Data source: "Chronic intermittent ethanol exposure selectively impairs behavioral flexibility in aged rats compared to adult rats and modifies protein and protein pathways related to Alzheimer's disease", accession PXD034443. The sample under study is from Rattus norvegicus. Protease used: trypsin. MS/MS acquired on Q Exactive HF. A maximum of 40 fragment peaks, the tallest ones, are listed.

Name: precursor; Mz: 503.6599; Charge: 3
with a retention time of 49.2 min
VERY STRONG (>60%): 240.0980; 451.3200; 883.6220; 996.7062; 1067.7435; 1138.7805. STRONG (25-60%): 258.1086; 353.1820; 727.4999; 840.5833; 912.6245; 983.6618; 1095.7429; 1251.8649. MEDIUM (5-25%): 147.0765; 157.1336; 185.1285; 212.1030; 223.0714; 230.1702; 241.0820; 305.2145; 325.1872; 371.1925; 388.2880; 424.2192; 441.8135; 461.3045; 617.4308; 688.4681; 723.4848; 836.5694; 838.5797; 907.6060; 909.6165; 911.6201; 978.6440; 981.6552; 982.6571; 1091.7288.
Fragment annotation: 451.3200 (y1 +K[TMTpro]) | 883.6220 (y2 +K[TMTpro]) | 996.7062 (y3 +L) | 1067.7435 (y4 +A) | 1138.7805 (y5 +A) | 1251.8649 (y6 +L) | 258.1086 (b2 +EQ) | 371.1925 (b3 +L) | 240.0980 (b2-H2O) | 241.0820 (b2-NH3) | 353.1820 (b3-H2O) | 424.2192 (b4-H2O) | 157.1336 (LA-CO internal) | 185.1285 (LA internal) | 617.4308 (ALK[TMTpro] internal) | 688.4681 (AALK[TMTpro] internal) | 305.2145 (whole tag)
First choice: EQLAALK[TMTpro]K[TMTpro]
Conf.: 99%
Formula: C56[13C]14H123N13[15N]4O18 | Calculated mass: 1507.9583 Da | Mass error: -0.3 ppm | Explained intensity: 63% | Bonds covered: 6 of 7 | Source protein: ATPase inhibitor, mitochondrial (Atp5if1, Q03344) | Taxon: Rattus norvegicus